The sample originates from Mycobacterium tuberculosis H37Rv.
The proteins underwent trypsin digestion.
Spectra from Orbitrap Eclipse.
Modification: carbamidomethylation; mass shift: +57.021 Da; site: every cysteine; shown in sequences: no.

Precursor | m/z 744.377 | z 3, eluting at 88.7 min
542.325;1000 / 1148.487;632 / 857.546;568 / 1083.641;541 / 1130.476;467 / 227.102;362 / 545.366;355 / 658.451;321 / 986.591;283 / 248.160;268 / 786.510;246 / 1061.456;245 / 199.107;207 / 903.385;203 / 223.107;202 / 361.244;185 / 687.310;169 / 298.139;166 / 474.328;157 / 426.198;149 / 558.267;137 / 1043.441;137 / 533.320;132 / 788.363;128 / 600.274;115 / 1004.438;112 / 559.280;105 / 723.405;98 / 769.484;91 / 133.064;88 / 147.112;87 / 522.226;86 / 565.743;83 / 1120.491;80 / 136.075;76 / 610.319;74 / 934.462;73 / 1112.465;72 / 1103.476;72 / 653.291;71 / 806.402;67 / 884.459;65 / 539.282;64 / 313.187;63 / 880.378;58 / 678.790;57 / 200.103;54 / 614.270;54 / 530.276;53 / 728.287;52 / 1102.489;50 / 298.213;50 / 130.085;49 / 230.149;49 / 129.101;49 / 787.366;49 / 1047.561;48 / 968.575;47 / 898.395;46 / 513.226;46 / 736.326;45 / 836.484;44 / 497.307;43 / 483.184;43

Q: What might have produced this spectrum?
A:
* SYGLHETDTGSPEAQIALLTK - near certain

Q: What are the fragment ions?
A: 542.325: y10(2+), 1148.487: b11, 857.546: y8, 1083.641: y10, 1130.476: b11-H2O, 227.102: internal PE, 545.366: y5, 658.451: y6, 986.591: y9, 248.160: y2, 786.510: y7, 1061.456: b10, 199.107: internal PE-CO, 903.385: b8, 223.107: a2, 361.244: y3, 687.310: b6, 298.139: internal PEA, 474.328: y4, 426.198: internal PEAQ, 558.267: b5, 1043.441: b10-H2O, 533.320: y10-H2O(2+), 788.363: b7, 1004.438: b9, 769.484: y7-NH3, 147.112: y1, 522.226: b10-H2O(2+), 565.743: b11-H2O(2+), 1120.491: a11, 136.075: immonium Y, 610.319: internal PEAQIA, 539.282: internal PEAQI, 313.187: internal AQI, 678.790: b13-H2O(2+), 200.103: internal AQ, 614.270: b12-H2O(2+), 530.276: a5, 298.213: internal IAL, 130.085: y1-NH3, 230.149: y2-H2O, 129.101: y1-H2O, 968.575: y9-H2O, 483.184: internal HETD

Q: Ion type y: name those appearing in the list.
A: y1, y2, y3, y4, y5, y6, y7, y8, y9 and y10.

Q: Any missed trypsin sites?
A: No missed cleavages.